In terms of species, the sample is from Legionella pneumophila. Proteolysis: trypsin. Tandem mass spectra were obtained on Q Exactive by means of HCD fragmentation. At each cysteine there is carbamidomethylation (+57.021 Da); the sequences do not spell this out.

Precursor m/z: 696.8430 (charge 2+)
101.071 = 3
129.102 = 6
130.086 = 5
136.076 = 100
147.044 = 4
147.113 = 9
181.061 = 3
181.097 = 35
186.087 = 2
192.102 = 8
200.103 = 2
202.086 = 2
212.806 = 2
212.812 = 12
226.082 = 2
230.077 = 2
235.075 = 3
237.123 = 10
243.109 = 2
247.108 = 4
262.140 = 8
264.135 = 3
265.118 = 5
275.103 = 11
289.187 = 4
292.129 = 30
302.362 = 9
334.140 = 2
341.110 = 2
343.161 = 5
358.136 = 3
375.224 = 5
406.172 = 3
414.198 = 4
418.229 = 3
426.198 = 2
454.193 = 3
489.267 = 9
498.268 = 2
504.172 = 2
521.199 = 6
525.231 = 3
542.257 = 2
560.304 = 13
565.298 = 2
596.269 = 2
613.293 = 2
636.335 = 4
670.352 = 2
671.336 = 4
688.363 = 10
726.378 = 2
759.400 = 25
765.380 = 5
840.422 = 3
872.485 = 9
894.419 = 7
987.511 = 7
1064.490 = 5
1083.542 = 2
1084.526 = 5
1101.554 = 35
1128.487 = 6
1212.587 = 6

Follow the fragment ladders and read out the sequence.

Neutral precursor mass: 1391.671 Da, from m/z 696.8430 at charge 2+.

The y series is read from the C-terminus and starts from water plus a proton (19.018):
y1 147.113: +128.095 = K
y2 262.140: +115.027 = D
y3 375.224: +113.084 = L/I
y4 489.267: +114.043 = N
y5 560.304: +71.037 = A
y6 688.363: +128.059 = Q
y7 759.400: +71.037 = A
y8 872.485: +113.085 = L/I
y9 987.511: +115.026 = D
y10 1101.554: +114.043 = N
From the final y ion to the full peptide (MH+): 291.12 = tentatively Q + Y, order unknown

b ladder as read from the N-terminus, with a proton (1.007) as the base:
b2 292.129: +291.122 = tentatively Q + Y, order unknown
b3 406.172: +114.043 = N
b4 521.199: +115.027 = D

That gives (291.122 Da)NDLAQANLDK; these steps do not settle the rest. Leu and Ile weigh the same, so both are written L.

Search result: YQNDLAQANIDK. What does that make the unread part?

- YQ: calculated 291.122, observed 291.122
Calculated mass 1391.668 Da; observed 1391.671 Da.

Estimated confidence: secure
Fragment ions:
| m/z | ion |
|---|---|
| 101.071 | immonium Q |
| 129.102 | y1-18 |
| 130.086 | y1-17 |
| 136.076 | immonium Y |
| 147.113 | y1 |
| 186.087 | int(AN) |
| 200.103 | int(AQ) |
| 230.077 | int(ND) |
| 243.109 | int(QN) |
| 262.140 | y2 |
| 264.135 | a2 |
| 275.103 | b2-17 |
| 292.129 | b2 |
| 343.161 | int(NDL) |
| 358.136 | int(QND) |
| 375.224 | y3 |
| 406.172 | b3 |
| 414.198 | int(NDLA) |
| 489.267 | y4 |
| 504.172 | b4-17 |
| 521.199 | b4 |
| 560.304 | y5 |
| 670.352 | y6-18 |
| 671.336 | y6-17 |
| 688.363 | y6 |
| 759.400 | y7 |
| 872.485 | y8 |
| 987.511 | y9 |
| 1083.542 | y10-18 |
| 1084.526 | y10-17 |
| 1101.554 | y10 |
| 1212.587 | y11-17 |